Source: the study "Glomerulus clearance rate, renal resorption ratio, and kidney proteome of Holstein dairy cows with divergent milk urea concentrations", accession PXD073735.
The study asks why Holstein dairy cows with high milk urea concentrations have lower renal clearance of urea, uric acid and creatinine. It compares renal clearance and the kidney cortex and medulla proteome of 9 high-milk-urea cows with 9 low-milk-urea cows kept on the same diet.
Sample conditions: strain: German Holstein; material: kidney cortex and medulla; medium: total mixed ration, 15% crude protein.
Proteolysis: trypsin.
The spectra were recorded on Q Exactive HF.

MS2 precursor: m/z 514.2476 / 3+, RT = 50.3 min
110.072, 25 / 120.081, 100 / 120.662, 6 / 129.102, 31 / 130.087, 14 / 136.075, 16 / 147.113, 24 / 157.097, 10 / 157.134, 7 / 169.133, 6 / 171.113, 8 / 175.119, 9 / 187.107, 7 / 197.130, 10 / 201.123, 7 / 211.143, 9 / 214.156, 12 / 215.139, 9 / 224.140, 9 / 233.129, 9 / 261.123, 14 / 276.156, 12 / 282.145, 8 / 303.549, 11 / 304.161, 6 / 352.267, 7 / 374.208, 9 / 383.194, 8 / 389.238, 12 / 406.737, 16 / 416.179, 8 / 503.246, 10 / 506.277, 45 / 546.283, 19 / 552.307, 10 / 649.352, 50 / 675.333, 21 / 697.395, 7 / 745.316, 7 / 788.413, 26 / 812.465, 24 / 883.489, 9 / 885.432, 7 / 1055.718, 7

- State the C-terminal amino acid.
  K, that is, lysine.

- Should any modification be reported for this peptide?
  None to report.

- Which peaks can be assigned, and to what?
  147.113 = y1 +K, 276.156 = y2 +E, 389.238 = y3 +L, 552.307 = y4 +Y, 649.352 = y5 +P, 157.097 = b2 +VG, 416.179 = b5 +SGD, 745.316 = b8 +TNN, 130.087 = y1-NH3, 129.102 = a2, 233.129 = int. PY-CO, 261.123 = int. PY, 374.208 = int. PYL, 120.081 = imm F, 136.075 = imm Y

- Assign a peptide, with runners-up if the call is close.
  #1 VGSGDTNNFPYLEK, probability 0.99